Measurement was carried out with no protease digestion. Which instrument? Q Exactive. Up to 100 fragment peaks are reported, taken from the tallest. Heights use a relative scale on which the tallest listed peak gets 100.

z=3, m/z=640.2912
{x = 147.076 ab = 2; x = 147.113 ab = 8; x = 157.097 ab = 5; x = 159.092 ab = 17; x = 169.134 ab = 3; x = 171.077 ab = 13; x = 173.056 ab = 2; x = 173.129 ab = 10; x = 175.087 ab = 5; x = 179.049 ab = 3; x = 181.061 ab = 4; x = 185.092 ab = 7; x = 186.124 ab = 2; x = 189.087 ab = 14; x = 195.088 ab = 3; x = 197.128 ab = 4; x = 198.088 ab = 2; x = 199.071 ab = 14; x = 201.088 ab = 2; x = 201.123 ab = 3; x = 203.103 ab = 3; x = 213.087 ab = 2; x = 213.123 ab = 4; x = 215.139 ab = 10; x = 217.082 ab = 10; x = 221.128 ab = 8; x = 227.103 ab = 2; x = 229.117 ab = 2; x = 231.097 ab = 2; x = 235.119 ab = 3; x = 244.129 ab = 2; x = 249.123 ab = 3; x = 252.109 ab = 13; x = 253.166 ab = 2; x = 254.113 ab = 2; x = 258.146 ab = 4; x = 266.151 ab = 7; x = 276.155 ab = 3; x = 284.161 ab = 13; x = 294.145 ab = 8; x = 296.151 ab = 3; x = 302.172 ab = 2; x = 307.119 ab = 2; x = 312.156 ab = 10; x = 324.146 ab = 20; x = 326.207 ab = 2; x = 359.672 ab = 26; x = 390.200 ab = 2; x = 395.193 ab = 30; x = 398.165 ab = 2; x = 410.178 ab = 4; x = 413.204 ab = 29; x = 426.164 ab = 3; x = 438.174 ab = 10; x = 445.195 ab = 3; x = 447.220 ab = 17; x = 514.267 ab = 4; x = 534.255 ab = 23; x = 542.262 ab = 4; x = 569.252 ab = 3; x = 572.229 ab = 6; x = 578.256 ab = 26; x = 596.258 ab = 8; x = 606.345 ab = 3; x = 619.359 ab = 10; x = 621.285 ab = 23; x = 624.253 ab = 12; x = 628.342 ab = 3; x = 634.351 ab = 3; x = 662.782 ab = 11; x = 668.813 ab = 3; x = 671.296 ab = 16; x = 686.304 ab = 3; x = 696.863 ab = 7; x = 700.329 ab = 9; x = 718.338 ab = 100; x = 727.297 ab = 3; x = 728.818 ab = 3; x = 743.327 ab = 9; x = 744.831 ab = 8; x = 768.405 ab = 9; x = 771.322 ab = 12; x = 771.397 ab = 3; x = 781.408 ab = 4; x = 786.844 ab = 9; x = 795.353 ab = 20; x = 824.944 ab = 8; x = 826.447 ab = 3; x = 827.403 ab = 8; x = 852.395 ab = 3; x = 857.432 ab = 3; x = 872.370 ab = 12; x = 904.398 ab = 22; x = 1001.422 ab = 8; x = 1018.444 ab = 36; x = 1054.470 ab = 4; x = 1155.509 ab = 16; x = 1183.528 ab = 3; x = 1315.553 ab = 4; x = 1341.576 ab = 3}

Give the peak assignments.
- y1, 147.113
- int PS-CO, 157.097
- imm(W), 159.092
- int SI-CO, 173.129
- int PS, 185.092
- a2, 189.087
- int IT-H2O, 197.128
- b2-H2O, 199.071
- int SI, 201.123
- int IT, 215.139
- b2, 217.082
- int TF-CO, 221.128
- int EP, 227.103
- int TF, 249.123
- int HN, 252.109
- y2-H2O, 258.146
- y2, 276.155
- int WH-CO, 296.151
- a3, 302.172
- b3-H2O, 312.156
- int WH, 324.146
- y7(2+), 359.672
- y3, 390.200
- int NGEP, 398.165
- b4-H2O, 413.204
- int HNGE, 438.174
- y4, 447.220
- y5, 534.255
- y11-H2O(2+), 569.252
- int PSSGNE, 572.229
- y11(2+), 578.256
- y6, 621.285
- y12-NH3(2+), 662.782
- y12(2+), 671.296
- y7-H2O, 700.329
- y7, 718.338
- y13(2+), 744.831
- y14-NH3(2+), 786.844
- y14(2+), 795.353
- y9, 904.398
- y10-NH3, 1001.422
- y10, 1018.444
- b9-H2O, 1054.470
- y11, 1155.509
- b10-H2O, 1183.528
- y12, 1341.576

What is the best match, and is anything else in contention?
ESITFWHNGEPSSGNEK
Estimated probability: 99%

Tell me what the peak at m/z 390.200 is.
Ion: y3. m/z: 390.200. Corresponds to the last 3 residues (NEK), charge 1+.